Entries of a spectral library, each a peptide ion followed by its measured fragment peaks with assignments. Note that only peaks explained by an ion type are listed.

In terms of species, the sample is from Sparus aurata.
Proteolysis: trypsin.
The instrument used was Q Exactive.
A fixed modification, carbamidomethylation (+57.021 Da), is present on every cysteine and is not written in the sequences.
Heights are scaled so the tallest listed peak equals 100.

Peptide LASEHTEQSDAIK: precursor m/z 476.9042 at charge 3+
101.072,23 [immonium Q]|102.056,31 [immonium E]|110.072,75 [immonium H]|129.103,85 [y1-H2O]|130.087,62 [y1-NH3]
147.113,100 [y1]|157.134,63 [a2]|185.129,20 [b2]|331.234,17 [y3]|505.749,25 [y9-H2O²⁺]
514.754,23 [y9²⁺]|622.793,21 [y11²⁺]|649.305,25 [y12-H2O²⁺]|658.311,37 [y12²⁺]|790.398,17 [y7]
891.442,40 [y8]
Confidence in the match: very strong

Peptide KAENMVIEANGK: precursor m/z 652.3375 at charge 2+
101.108,13 [a1]|102.055,14 [immonium E]|129.102,100 [y1-H2O]|130.086,26 [y1-NH3]|147.113,46 [y1]
182.129,11 [b2-H2O]|204.134,27 [y2]|301.149,13 [y3-NH3]|318.176,15 [y3]|389.213,29 [y4]
518.254,25 [y5]|631.337,36 [y6]|643.824,23 [p-NH3²⁺]|673.329,18 [b6]|730.409,13 [y7]
861.443,11 [y8]|1175.558,12 [y11]
Confidence in the match: very strong

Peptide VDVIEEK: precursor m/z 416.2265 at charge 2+
72.081,100 [immonium V]|84.045,7 [immonium E-H2O]|84.081,18 [immonium K-NH3]|86.097,53 [immonium L/I]|102.055,8 [immonium E]
129.102,14 [y1-H2O]|130.086,8 [y1-NH3]|147.113,14 [y1]|185.164,7 [int. VI-CO]|187.107,14 [a2]
213.159,4 [int. VI]|215.102,17 [b2]|215.139,6 [int. IE-CO]|243.133,4 [int. IE]|258.144,13 [y2-H2O]
259.092,5 [int. EE]|276.154,12 [y2]|387.187,12 [y3-H2O]|405.197,10 [y3]|518.281,6 [y4]
617.349,6 [y5]|732.376,5 [y6]
Confidence in the match: very strong